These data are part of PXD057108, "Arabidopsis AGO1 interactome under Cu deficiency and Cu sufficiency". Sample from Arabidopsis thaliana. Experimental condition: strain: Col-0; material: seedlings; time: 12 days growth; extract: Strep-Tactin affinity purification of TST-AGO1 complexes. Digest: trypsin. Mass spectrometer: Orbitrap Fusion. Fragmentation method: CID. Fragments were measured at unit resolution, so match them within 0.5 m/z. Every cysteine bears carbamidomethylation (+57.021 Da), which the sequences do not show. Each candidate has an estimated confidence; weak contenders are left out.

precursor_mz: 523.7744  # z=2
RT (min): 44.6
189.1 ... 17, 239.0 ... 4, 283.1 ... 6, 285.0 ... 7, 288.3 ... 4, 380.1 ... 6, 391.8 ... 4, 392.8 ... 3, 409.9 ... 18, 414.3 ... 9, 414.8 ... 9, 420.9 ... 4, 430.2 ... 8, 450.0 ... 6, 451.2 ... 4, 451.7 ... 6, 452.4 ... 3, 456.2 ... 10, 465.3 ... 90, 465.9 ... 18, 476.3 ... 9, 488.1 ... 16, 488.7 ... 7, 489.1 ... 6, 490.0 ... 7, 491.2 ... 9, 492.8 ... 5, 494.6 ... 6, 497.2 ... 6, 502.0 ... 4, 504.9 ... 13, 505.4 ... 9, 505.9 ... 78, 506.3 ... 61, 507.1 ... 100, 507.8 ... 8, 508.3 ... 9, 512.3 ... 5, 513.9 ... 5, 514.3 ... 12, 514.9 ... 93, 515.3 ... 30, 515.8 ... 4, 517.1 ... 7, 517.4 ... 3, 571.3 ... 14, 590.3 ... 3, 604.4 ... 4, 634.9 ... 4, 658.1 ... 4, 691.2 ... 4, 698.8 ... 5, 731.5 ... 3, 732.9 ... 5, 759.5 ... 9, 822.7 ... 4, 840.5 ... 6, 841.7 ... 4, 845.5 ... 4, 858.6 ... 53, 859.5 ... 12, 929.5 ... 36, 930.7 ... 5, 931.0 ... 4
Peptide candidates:
#1 EALEQSTVAV [98%]
Measured neutral mass: 1045.534 Da
Peak assignments:
ion	m/z
y2	189.1
y3	288.3
y5	476.3
y6	604.4
b5	571.3
b7	759.5
b8	858.6
b9	929.5
b8-18	840.5
p-18(2+)	514.9
b8+i	859.5
b9+i	930.7